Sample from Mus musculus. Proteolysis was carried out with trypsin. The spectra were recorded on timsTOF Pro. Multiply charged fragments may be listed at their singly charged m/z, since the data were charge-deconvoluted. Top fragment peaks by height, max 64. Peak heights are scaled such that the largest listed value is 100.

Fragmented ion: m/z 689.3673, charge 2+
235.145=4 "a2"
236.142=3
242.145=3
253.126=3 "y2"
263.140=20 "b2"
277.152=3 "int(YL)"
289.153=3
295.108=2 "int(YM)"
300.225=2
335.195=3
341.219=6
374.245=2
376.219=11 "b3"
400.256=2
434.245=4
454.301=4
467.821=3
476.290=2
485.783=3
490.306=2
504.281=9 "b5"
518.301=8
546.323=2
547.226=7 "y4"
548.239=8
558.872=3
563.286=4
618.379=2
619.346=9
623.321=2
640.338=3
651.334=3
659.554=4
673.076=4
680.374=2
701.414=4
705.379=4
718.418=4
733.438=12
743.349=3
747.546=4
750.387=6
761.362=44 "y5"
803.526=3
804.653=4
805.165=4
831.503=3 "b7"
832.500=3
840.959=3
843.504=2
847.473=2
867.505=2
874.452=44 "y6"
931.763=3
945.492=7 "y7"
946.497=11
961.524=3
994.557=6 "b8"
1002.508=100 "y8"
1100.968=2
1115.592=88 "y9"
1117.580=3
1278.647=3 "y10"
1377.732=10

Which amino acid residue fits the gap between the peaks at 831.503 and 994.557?
The residue matching the gap of 163.054 is tyrosine (Y), residue mass 163.063.

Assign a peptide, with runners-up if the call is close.
VYLGALK[hydroxyisobutyryl]YMPH (prob. 90%)

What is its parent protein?
Pre-mRNA-processing-splicing factor 8 (Prpf8, Q99PV0), residues 87 to 97.

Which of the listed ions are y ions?
y2, y4, y5, y6, y7, y8, y9 and y10.